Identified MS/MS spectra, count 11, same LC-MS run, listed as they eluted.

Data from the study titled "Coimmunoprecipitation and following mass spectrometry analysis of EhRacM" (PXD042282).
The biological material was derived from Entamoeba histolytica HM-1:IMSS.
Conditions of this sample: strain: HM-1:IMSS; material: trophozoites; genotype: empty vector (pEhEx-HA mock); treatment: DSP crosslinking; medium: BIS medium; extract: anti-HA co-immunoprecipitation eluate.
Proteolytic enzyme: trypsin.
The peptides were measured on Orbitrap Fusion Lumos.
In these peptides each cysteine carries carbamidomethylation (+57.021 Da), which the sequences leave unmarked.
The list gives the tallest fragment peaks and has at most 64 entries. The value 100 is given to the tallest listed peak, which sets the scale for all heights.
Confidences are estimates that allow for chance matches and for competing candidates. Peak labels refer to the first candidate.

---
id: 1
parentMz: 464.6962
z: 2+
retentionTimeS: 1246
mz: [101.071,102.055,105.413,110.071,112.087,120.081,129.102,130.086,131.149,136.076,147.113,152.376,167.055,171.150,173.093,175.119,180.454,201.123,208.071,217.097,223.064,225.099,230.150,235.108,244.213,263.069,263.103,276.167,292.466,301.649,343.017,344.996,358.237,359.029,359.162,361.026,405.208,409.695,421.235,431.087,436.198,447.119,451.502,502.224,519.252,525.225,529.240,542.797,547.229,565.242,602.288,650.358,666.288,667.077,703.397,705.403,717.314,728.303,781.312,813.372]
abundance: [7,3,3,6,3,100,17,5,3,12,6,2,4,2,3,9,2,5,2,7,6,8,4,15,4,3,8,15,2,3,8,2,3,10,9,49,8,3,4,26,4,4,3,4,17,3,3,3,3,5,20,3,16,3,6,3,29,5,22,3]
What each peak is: [(120.08, "Imm-F"), (717.31, "y6-CH4SO"), (781.31, "y6"), (602.29, "y5-CH4SO"), (519.25, "y4"), (666.29, "y5"), (235.11, "a2"), (276.17, "y2"), (175.12, "y1"), (405.21, "y3"), (263.10, "b2"), (502.22, "y4-NH3"), (102.06, "Imm-E"), (112.09, "Imm-R-NH3")]
Best hit: FDM(+15.99)NETR - confident
Modifications: oxidation on M3; Backbone bonds with an ion: 6 of 6; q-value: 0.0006; Protein match: Inositol polyphosphate 5-phosphatase, putative (EHI_153490, C4LSE0); Organism: Entamoeba histolytica

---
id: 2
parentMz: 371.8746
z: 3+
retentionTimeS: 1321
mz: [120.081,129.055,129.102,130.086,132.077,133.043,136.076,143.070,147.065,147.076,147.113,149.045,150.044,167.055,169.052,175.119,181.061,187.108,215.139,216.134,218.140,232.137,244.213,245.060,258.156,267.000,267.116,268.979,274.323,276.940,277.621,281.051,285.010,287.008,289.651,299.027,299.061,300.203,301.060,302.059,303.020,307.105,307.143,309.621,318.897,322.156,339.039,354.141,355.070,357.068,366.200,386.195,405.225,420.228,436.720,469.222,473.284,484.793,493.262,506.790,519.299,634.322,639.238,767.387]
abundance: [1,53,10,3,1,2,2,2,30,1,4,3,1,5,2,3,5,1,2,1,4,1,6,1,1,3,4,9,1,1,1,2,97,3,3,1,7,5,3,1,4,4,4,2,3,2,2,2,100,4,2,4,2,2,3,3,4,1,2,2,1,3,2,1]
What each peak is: [(129.10, "y1-H2O"), (307.14, "y2"), (147.11, "y1"), (386.20, "y6++"), (289.65, "b5-NH3++"), (130.09, "y1-NH3"), (634.32, "y5"), (436.72, "y7++"), (493.26, "y8++"), (366.20, "precursor-NH3+++"), (133.04, "Imm-C(cam)"), (420.23, "y3"), (232.14, "b4-NH3++"), (519.30, "y4")]
Best hit: KITHDVICK - probable
Modifications: only the fixed ones; Backbone bonds with an ion: 8 of 8; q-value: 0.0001; Protein match: DnaJ family protein (EHI_151260, C4LSG9); Organism: Entamoeba histolytica

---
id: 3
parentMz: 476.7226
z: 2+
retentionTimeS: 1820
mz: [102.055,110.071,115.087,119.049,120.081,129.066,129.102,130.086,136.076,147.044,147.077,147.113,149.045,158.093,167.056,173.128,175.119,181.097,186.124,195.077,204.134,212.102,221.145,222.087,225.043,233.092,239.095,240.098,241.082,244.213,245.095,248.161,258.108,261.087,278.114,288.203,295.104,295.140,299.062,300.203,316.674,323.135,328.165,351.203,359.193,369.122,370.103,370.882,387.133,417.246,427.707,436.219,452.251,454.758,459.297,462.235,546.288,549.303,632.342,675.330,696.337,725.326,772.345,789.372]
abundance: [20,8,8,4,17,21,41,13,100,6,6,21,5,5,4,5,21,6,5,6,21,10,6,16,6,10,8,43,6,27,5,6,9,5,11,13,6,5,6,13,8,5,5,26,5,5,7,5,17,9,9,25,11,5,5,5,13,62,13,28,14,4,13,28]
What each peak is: [(136.08, "Imm-Y"), (789.37, "y6"), (675.33, "y5"), (175.12, "y1"), (102.06, "Imm-E"), (288.20, "y2"), (772.35, "y6-NH3"), (546.29, "y4"), (278.11, "b2"), (417.25, "y3"), (261.09, "b2-NH3"), (158.09, "y1-NH3")]
Best hit: YNEEEIR - confident
Modifications: none; Backbone bonds with an ion: 6 of 6; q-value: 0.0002; Protein match: Peptidase M3A/M3B catalytic domain-containing protein (EHI_001080, C4M1I8); Organism: Entamoeba histolytica

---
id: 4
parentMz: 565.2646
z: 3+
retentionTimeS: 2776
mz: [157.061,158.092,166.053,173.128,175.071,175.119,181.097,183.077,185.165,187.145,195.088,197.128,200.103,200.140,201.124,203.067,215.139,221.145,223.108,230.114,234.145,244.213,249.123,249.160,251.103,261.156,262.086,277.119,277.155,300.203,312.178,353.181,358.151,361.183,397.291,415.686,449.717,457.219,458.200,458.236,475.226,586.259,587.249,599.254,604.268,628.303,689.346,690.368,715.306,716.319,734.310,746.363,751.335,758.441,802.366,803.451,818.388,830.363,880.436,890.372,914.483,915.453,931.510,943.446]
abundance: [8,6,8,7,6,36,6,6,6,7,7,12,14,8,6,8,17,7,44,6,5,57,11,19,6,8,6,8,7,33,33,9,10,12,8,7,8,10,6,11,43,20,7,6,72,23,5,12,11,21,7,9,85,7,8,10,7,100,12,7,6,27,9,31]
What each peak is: [(830.36, "b7"), (751.34, "y6"), (604.27, "y5"), (475.23, "y4"), (175.12, "y1"), (943.45, "b8"), (915.45, "a8"), (716.32, "b6"), (586.26, "y5-H2O"), (361.18, "y3"), (458.24, "b4"), (249.12, "internal FE-CO"), (457.22, "y4-H2O"), (746.36, "y12++"), (203.07, "b2"), (802.37, "a7"), (277.12, "internal FE"), (734.31, "y6-NH3"), (415.69, "b7++"), (181.10, "y3++"), (175.07, "a2"), (158.09, "y1-NH3"), (458.20, "y4-NH3")]
Best hit: SDVREENIFENGER - confident
Modifications: none; Backbone bonds with an ion: 9 of 13; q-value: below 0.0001; Protein match: Chorein, putative (EHI_067970, C4LTZ3); Organism: Entamoeba histolytica

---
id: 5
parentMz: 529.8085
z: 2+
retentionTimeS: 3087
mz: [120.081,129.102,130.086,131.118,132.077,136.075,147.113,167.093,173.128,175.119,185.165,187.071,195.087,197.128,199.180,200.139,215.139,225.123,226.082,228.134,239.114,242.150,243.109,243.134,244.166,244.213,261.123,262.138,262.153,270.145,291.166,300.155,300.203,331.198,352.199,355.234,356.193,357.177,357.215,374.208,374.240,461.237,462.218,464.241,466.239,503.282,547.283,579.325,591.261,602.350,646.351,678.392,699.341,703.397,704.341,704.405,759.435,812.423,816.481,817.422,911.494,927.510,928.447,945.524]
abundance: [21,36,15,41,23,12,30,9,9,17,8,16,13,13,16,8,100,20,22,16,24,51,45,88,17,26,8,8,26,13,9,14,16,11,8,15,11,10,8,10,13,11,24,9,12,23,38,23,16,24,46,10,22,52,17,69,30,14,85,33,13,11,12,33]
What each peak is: [(215.14, "a2"), (243.13, "b2"), (816.48, "y7"), (703.40, "y6"), (129.10, "y1-H2O"), (945.52, "y8"), (147.11, "y1"), (602.35, "y5"), (503.28, "y4"), (225.12, "b2-H2O"), (130.09, "y1-NH3"), (374.24, "y3"), (927.51, "y8-H2O"), (357.18, "internal VEQ"), (352.20, "y6++"), (357.22, "y3-NH3")]
Best hit: IELTVEQVK - confident
Modifications: none; Backbone bonds with an ion: 7 of 8; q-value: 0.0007; Protein match: Thioredoxin (EHI_017000, C4MAK2); Organism: Entamoeba histolytica

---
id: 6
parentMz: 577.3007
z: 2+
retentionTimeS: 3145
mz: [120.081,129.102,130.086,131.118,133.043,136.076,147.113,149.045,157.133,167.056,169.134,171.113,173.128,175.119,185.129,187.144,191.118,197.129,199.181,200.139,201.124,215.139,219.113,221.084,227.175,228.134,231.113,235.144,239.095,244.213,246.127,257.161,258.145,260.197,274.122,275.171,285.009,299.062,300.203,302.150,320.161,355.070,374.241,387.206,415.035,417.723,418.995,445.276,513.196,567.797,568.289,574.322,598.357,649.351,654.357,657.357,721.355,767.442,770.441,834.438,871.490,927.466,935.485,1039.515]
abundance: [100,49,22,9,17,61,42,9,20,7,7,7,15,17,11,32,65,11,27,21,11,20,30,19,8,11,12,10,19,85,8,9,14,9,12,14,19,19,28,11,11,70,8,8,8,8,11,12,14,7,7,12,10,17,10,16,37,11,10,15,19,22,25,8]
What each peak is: [(120.08, "Imm-F"), (191.12, "a2"), (129.10, "y1-H2O"), (147.11, "y1"), (721.36, "y6"), (219.11, "b2"), (935.49, "y8"), (130.09, "y1-NH3"), (871.49, "y8-CH4SO"), (657.36, "y6-CH4SO"), (834.44, "y7"), (258.15, "y2-NH3"), (275.17, "y2"), (574.32, "y5"), (445.28, "y4"), (302.15, "b3-H2O"), (320.16, "b3"), (770.44, "y7-CH4SO"), (257.16, "y2-H2O"), (417.72, "y7++"), (374.24, "y3"), (568.29, "precursor-H2O++")]
Best hit: AFTLM(+15.99)EAVQK - confident
Modifications: oxidation on M5; Backbone bonds with an ion: 8 of 9; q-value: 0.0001; Protein match: TLDc domain-containing protein (EHI_161020, C4M2R9); Organism: Entamoeba histolytica

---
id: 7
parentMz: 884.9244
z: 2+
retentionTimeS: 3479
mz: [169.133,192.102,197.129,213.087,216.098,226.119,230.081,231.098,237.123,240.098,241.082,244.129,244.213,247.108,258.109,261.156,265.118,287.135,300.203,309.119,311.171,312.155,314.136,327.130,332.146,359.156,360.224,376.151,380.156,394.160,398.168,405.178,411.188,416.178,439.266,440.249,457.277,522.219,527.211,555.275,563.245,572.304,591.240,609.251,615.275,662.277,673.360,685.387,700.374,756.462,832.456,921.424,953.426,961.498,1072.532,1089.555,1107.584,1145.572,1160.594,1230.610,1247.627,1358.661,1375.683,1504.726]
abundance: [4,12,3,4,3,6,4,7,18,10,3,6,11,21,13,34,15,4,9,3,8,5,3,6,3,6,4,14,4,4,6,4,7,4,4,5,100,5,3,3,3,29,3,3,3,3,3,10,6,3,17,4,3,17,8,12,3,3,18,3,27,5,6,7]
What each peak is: [(457.28, "y4"), (261.16, "y2"), (572.30, "y5"), (1247.63, "y11"), (247.11, "b2-H2O"), (237.12, "a2"), (1160.59, "y10"), (832.46, "y7"), (961.50, "y8"), (265.12, "b2"), (376.15, "b3-H2O"), (258.11, "internal EQ"), (1089.56, "y9"), (240.10, "internal EQ-H2O"), (685.39, "y6"), (1072.53, "y9-NH3"), (311.17, "internal PVN"), (231.10, "internal TE"), (1504.73, "y13"), (359.16, "internal TEQ"), (244.13, "y2-NH3"), (1375.68, "y12"), (1358.66, "y12-NH3"), (440.25, "y4-NH3"), (312.16, "internal DPV"), (522.22, "b4"), (169.13, "internal PV-CO"), (405.18, "internal QEF"), (416.18, "internal EQSA"), (213.09, "internal DP"), (287.14, "internal QSA"), (394.16, "b3"), (360.22, "y3"), (439.27, "y4-H2O"), (591.24, "b5-H2O"), (216.10, "internal QS"), (197.13, "internal PV"), (1230.61, "y11-NH3"), (609.25, "b5"), (662.28, "b6-H2O"), (555.28, "y5-NH3")]
Best hit: YTEQSAQEFIDPVNK - confident
Modifications: none; Backbone bonds with an ion: 12 of 14; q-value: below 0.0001; Protein match: F-actin-capping protein subunit alpha (EHI_033740, C4M3N6); Organism: Entamoeba histolytica

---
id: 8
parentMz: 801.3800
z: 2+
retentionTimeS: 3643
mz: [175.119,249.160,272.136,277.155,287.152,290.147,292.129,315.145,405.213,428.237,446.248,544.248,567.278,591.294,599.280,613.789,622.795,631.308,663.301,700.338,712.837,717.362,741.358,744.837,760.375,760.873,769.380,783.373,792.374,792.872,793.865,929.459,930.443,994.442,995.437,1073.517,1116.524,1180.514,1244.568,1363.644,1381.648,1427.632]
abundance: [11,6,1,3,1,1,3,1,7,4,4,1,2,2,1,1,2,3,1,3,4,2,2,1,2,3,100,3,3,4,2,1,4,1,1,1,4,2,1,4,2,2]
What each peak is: [(769.38, "precursor-CH4SO++"), (175.12, "y1"), (405.21, "b3"), (249.16, "a2"), (1363.64, "b11-CH4SO"), (446.25, "y3"), (712.84, "y11-CH4SO++"), (792.87, "precursor-NH3++"), (428.24, "y3-H2O"), (631.31, "y10-CH4SO++"), (792.37, "precursor-H2O++"), (277.16, "b2"), (700.34, "y6-NH3"), (567.28, "y9-CH4SO++"), (1180.51, "y9-NH3"), (1427.63, "b11"), (717.36, "y6"), (591.29, "b4"), (599.28, "y9++"), (744.84, "y11++"), (290.15, "y2"), (663.30, "y10++"), (544.25, "y4-NH3"), (995.44, "y8-NH3 isotope"), (994.44, "y8-NH3"), (272.14, "y2-H2O")]
Best hit: IYQWFM(+15.99)GVDRDR - confident
Modifications: oxidation on M6; Backbone bonds with an ion: 8 of 11; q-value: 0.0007; Protein match: EF-hand calcium-binding domain containing protein (EHI_060740, C4MBE2); Organism: Entamoeba histolytica

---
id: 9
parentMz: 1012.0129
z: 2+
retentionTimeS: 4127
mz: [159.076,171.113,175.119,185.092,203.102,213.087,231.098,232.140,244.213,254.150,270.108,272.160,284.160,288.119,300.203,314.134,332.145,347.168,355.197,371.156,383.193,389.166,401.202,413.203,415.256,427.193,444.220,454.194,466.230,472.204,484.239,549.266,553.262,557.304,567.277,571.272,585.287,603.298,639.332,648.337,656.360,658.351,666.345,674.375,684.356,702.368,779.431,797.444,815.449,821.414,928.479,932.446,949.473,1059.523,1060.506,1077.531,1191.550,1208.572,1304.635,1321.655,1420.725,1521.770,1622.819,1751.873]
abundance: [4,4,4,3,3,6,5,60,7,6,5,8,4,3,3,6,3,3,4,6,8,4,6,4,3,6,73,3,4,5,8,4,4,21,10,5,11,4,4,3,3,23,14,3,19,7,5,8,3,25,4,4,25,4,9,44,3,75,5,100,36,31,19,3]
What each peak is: [(1321.66, "y11"), (1208.57, "y10"), (444.22, "y4"), (232.14, "y2"), (1077.53, "y9"), (1420.73, "y12"), (1521.77, "y13"), (821.41, "y7"), (949.47, "y8"), (658.35, "y6"), (557.30, "y5"), (1622.82, "y14"), (684.36, "b7-H2O"), (585.29, "b6-H2O"), (1060.51, "y9-NH3"), (383.19, "b4-H2O"), (484.24, "b5-H2O"), (272.16, "b3"), (797.44, "b8-H2O"), (702.37, "b7"), (213.09, "internal PD"), (314.13, "internal TET-H2O"), (401.20, "b4"), (254.15, "b3-H2O"), (427.19, "y4-NH3"), (1304.64, "y11-NH3"), (231.10, "internal TE"), (270.11, "internal PDG"), (175.12, "y1"), (932.45, "y8-NH3"), (603.30, "b6"), (1059.52, "y9-H2O"), (159.08, "internal GT"), (171.11, "b2"), (389.17, "internal GTET"), (928.48, "b9-H2O"), (674.38, "a7"), (185.09, "internal PD-CO"), (1191.55, "y10-NH3"), (332.15, "internal TET"), (415.26, "internal TTVL"), (347.17, "y3"), (815.45, "b8"), (1751.87, "y15"), (203.10, "internal TT"), (288.12, "internal GTE")]
Best hit: LGTETTVLMQQYTLPDGR - confident
Modifications: none; Backbone bonds with an ion: 16 of 17; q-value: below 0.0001; Protein match: Actin-related protein 2 (EHI_111050, C4M5I6); Organism: Entamoeba histolytica

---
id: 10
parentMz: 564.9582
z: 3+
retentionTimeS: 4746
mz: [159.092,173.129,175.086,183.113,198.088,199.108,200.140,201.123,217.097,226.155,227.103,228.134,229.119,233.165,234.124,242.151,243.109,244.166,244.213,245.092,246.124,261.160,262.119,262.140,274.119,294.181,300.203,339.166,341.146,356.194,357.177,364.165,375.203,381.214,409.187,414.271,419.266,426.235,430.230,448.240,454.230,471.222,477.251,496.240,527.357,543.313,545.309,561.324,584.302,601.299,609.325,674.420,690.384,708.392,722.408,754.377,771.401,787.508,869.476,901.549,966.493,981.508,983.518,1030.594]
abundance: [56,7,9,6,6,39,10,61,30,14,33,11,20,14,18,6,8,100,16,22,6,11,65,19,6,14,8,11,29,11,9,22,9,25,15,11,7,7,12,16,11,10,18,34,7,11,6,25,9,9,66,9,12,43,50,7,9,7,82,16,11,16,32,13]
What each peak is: [(201.12, "a2"), (159.09, "Imm-W"), (708.39, "y6"), (561.32, "y5"), (229.12, "b2"), (262.14, "y2"), (448.24, "y4"), (981.51, "y8"), (430.23, "y4-H2O"), (690.38, "y6-H2O"), (543.31, "y5-H2O"), (356.19, "internal LQN"), (339.17, "b3-H2O"), (471.22, "b4"), (584.30, "b5"), (357.18, "b3")]
Best hit: DLQNLQSWFISVDK - confident
Modifications: none; Backbone bonds with an ion: 9 of 13; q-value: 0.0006; Protein match: Grainin 2 (EHI_167310, A0A8U0WPU5); Organism: Entamoeba histolytica
Likely co-fragmented peptide: FNFLIDSFK (2+), giving b2 262.12, y2 294.18, y3 381.21, b3 409.19, y4 496.24, y5 609.33, y6 722.41, y7 869.48, y8 983.52

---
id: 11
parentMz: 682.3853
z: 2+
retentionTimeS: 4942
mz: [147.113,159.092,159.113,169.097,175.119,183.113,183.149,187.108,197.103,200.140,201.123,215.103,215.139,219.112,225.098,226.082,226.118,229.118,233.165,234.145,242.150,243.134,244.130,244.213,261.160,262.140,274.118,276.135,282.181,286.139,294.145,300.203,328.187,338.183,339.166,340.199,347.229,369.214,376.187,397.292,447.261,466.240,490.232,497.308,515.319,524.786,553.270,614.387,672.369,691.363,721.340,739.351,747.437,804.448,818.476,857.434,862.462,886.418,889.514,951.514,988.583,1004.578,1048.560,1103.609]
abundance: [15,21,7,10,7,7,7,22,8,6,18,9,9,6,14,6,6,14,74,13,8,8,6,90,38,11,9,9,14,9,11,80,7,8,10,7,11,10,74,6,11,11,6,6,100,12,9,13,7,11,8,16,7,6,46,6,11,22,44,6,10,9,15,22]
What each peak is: [(515.32, "y5"), (376.19, "b3"), (233.17, "a2"), (818.48, "y8"), (889.51, "y9"), (261.16, "b2"), (187.11, "internal DV-CO"), (1103.61, "y11"), (201.12, "internal LS"), (147.11, "y1"), (229.12, "internal LD"), (282.18, "internal PAL"), (234.15, "y2"), (614.39, "y6"), (347.23, "y3"), (169.10, "internal PA"), (369.21, "internal PALS"), (988.58, "y10"), (286.14, "internal DVA"), (276.14, "internal AGF"), (215.10, "internal DV"), (183.11, "internal LS-H2O"), (328.19, "internal LDV"), (497.31, "y5-H2O")]
Best hit: FLDVAGFVPALSK - confident
Modifications: none; Backbone bonds with an ion: 9 of 12; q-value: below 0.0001; Protein match: Strumpellin (EHI_045500, C4LTG1); Organism: Entamoeba histolytica